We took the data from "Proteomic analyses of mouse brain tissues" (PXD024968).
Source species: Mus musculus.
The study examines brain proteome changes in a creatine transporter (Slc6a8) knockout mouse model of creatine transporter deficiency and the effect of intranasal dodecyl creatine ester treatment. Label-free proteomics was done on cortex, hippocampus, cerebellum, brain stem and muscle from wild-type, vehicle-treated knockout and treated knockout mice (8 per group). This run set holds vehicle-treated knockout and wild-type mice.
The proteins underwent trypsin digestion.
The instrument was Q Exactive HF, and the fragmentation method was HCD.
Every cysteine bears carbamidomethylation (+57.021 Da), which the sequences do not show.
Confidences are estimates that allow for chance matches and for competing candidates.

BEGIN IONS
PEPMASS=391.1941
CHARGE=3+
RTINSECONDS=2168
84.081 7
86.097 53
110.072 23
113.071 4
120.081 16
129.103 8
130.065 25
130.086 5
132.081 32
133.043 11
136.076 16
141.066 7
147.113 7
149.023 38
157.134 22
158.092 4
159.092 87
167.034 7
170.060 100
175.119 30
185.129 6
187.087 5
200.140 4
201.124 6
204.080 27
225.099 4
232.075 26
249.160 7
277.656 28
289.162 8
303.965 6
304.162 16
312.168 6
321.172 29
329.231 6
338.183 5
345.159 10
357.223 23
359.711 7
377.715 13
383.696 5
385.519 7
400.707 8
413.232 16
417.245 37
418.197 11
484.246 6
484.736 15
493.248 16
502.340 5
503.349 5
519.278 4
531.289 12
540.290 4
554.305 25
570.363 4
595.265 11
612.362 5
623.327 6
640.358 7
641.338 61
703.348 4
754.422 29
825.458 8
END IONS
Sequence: WCALSHLER [99%]
Modified residues: only the fixed ones; Chemical formula: C51H78N16O14S; Theoretical neutral mass: 1170.5604 Da; Intensity explained: 60%; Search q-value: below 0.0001; Neutral mass: 1170.560 Da; Order not shown by the fragments: none
Fragment ions: {"immonium L/I": 86.097, "immonium H": 110.072, "immonium C(cam)": 133.043, "internal AL-CO": 157.134, "y1-NH3": 158.092, "immonium W": 159.092, "y1": 175.119, "internal AL": 185.129, "internal LS": 201.124, "internal CA-CO": 204.080, "internal SH": 225.099, "internal CA": 232.075, "y4^2": 277.656, "y2": 304.162, "y5-H2O^2": 312.168, "y5^2": 321.172, "internal LSH": 338.183, "internal CAL": 345.159, "y6^2": 377.715, "parent-NH3^3": 385.519, "y7^2": 413.232, "y3": 417.245, "y8-H2O^2": 484.246, "y8-NH3^2": 484.736, "y8^2": 493.248, "y4": 554.305, "y5-H2O": 623.327, "y5": 641.338, "y6": 754.422, "y7": 825.458}